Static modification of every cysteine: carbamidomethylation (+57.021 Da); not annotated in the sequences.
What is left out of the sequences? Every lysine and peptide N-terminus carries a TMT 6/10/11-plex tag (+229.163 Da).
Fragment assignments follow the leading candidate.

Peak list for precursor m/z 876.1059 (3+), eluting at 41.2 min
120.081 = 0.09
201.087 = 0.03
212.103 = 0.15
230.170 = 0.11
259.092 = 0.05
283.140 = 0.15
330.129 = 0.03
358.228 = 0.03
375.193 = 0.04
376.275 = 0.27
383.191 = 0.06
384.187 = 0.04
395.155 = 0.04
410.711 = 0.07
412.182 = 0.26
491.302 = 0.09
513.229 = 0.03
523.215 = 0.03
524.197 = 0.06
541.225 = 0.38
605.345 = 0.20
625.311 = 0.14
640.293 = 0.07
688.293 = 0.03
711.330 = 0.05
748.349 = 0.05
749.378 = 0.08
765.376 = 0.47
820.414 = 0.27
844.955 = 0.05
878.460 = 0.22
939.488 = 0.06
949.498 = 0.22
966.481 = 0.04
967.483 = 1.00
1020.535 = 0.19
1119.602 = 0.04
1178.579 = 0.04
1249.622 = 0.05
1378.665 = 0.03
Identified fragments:
376.28,y_1
491.30,y_2
605.35,y_3
765.38,y_4
383.19,y_4++
878.46,y_5
949.50,y_6
1020.54,y_7
1119.60,y_8
358.23,b_1
749.38,b_4
820.41,b_5
967.48,b_6
1178.58,b_8
1249.62,b_9
1378.67,b_10
748.35,y_4-NH3
939.49,a_6
201.09,AE internal
212.10,PN internal
259.09,EE internal
283.14,PNA internal
330.13,AEE internal
412.18,PNAE internal
541.23,PNAEE internal
640.29,PNAEEV internal
120.08,imm F
230.17,tag ion
Hits:
  QYNNAFPNAEEVAAICNDK - 0.99
Elemental formula: C108[13C]8H178N28[15N]2O37S
Calculated monoisotopic mass: 2625.2899 Da
Share of listed intensity explained: 88%
Protein: NYN domain-containing protein (DQK91_09150, A0A6P1ZKG8)
Position in protein: 62-80
Organism: Oceanidesulfovibrio marinus
Neutral mass: 2625.296 Da

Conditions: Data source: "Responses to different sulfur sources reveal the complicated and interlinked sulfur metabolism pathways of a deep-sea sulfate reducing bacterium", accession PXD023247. Source species: Oceanidesulfovibrio marinus. Recorded for this sample: run type: fraction series; strain: CS1; material: cells. Proteins were subjected to digestion with trypsin. The mass spectrometer used was Q Exactive Plus, with HCD as the fragmentation method.